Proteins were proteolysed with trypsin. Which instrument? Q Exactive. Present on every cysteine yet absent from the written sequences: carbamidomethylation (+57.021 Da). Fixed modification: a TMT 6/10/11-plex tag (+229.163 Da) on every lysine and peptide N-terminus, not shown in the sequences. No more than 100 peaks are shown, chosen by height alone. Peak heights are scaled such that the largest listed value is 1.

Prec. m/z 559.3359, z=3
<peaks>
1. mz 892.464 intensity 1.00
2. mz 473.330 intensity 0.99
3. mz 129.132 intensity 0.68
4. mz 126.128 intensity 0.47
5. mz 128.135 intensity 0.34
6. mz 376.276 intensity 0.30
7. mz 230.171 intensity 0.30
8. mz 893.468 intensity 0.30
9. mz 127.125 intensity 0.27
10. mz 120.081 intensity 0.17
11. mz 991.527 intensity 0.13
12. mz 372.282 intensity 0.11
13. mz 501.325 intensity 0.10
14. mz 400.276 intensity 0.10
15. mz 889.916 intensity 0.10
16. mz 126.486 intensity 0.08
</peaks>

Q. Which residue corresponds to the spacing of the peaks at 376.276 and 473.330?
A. The residue matching the gap of 97.054 is proline (P), residue mass 97.053.

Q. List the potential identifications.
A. GITFEDVVIPK (99%)

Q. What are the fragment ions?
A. 376.276 y1, 473.330 y2, 400.276 b2, 501.325 b3, 892.464 b6, 991.527 b7, 372.282 a2, 120.081 Imm-F, 230.171 tag ion, 126.128 reporter, 127.125 reporter, 128.135 reporter, 129.132 reporter, 893.468 b6 M+1

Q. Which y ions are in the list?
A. y1 and y2.

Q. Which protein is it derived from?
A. Medium-chain specific acyl-CoA dehydrogenase, mitochondrial (acadm, A2CG95), residues 254 to 264.

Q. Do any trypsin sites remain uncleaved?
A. There are none.

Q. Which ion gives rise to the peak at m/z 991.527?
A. The m/z 991.527 peak is b7, meaning the first 7 residues (GITFEDV), charge 1+.